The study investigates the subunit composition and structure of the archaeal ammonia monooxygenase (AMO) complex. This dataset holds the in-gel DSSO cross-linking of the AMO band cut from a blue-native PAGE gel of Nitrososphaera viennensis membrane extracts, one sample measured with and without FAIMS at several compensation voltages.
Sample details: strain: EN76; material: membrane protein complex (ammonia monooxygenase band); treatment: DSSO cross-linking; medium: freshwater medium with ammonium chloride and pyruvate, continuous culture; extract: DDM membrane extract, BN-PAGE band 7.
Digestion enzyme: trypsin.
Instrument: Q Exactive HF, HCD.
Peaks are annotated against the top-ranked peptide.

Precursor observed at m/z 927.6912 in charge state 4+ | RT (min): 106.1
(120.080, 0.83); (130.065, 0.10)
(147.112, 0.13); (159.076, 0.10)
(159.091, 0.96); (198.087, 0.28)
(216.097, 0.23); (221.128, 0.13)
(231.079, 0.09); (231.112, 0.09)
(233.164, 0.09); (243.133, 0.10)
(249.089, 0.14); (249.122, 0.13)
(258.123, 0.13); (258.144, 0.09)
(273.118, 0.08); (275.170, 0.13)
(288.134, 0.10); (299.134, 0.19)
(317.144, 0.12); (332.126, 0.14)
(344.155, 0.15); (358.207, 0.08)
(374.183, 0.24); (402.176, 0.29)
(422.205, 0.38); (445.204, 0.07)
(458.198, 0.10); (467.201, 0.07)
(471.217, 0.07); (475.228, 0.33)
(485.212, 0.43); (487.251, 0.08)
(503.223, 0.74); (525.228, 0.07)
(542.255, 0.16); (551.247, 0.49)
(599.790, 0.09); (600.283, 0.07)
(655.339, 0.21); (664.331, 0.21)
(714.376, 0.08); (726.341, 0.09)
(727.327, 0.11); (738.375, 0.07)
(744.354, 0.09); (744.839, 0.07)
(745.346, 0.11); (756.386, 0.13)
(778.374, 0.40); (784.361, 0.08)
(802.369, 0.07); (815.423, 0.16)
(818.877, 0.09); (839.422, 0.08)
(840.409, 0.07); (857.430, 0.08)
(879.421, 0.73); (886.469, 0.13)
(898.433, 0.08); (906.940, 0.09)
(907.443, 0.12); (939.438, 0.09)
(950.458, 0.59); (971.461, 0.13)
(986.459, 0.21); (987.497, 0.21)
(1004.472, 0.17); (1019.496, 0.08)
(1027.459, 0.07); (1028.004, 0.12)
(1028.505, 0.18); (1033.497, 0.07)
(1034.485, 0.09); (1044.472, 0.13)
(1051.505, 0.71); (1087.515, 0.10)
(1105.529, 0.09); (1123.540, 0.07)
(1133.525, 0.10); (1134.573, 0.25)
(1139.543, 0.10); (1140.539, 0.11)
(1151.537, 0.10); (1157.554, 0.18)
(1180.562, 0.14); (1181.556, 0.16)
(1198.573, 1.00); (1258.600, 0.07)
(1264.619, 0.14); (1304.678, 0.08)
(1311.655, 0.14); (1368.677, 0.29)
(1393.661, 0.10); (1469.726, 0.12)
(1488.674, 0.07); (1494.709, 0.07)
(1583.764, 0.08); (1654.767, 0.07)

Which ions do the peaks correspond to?
y1 +K 147.112
y2 +Q 275.170
y3 +M(ox) 422.205
y4 +E 551.247
y5 +I 664.331
y6 +N 778.374
y7 +T 879.421
y8 +A 950.458
y9 +T 1051.505
y10 +F 1198.573
y10 2+ 599.790
y11 +I 1311.655
y12 +G 1368.677
y13 +T 1469.726
y14 +N 1583.764
y17 2+ +TGA 906.940
y18 2+ +E 971.461
y19 2+ +I 1028.004
b3 +GSA 216.097
b4 +W 402.176
b5 +T 503.223
b8 +PTT 802.369
b11 +GNA 1044.472
b12 +I 1157.554
b13 +T 1258.600
y2-NH3 258.144
y3-CH4SO 358.207
y4-CH4SO 487.251
y6-CH4SO 714.376
y7-CH4SO 815.423
y9-H2O 1033.497
y9-NH3 1034.485
y10-CH4SO 1134.573
y10-H2O 1180.562
y10-NH3 1181.556
y12-CH4SO 1304.678
y17-NH3 2+ 898.433
y19-NH3 2+ 1019.496
b3-H2O 198.087
b5-H2O 485.212
b8-H2O 784.361
b12-H2O 1139.543
b15-H2O 1488.674
a4 374.183
a5 475.228
int(SA) 159.076
int(TF-CO) 221.128
int(TM(ox)-H2O) 231.079
int(TF-H2O) 231.112
int(IE) 243.133
int(TM(ox)) 249.089
int(TF) 249.122
int(AW) 258.123
int(TGN) 273.118
int(WT) 288.134
int(TGNA) 344.155
int(PTTGN) 471.217
int(PTTGNA) 542.255
F immonium 120.080
W immonium 159.091
y17 2+ M+1 907.443
y19 2+ M+1 1028.505
b12-H2O M+1 1140.539

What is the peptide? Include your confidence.
GSAWTPTTGNAITM(ox)TFIETGANTGIFTATNIEM(ox)QK
P(correct): 99%

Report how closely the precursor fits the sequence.
The m/z calculates to 927.6946, so the error is -3.7 ppm.

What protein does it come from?
Uncharacterized protein (NVIE_016740, A0A060HS03), residues 523 to 557.